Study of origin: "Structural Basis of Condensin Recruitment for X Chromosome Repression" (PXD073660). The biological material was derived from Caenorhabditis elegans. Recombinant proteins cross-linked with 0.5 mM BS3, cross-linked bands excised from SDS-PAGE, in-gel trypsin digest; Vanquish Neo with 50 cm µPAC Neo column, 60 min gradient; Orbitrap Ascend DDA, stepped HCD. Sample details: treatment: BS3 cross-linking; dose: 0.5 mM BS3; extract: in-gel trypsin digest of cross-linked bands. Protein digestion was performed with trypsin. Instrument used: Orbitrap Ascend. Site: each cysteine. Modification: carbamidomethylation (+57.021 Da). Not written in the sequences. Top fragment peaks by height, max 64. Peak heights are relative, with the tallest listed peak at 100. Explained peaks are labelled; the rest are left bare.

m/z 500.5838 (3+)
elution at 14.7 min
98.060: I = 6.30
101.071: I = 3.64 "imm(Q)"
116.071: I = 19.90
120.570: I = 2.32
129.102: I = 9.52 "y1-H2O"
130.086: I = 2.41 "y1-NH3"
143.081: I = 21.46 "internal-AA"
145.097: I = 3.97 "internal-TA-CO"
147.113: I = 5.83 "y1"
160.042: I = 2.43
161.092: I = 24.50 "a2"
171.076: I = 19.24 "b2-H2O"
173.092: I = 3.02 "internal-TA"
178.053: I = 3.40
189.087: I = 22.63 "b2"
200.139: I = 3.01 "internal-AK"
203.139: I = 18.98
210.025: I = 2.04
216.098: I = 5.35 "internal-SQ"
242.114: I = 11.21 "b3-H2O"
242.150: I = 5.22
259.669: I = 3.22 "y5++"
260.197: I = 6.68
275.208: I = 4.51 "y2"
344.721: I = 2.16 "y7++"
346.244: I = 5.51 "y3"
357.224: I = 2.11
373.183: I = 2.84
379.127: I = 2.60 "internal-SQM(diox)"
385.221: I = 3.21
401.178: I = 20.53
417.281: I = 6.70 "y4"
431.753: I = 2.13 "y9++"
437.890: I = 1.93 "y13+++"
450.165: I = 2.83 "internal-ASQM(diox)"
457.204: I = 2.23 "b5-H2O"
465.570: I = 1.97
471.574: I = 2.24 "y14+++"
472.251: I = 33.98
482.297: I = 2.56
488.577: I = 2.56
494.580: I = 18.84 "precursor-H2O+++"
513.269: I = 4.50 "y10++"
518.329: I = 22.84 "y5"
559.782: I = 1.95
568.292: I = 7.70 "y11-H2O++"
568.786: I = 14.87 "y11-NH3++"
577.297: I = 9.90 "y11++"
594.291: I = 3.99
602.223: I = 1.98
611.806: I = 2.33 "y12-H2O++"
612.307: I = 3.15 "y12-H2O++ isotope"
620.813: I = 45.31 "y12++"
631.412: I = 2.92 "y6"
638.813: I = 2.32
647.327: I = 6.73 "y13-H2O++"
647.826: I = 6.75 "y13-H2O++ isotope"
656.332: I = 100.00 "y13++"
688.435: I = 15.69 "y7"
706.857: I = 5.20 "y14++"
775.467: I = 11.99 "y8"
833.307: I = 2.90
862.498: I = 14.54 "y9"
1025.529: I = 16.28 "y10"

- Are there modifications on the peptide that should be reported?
  Yes, it bears dioxidation on M6.

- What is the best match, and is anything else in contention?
  1) STASQM(diox)SSGITAAKK: fairly confident, 90%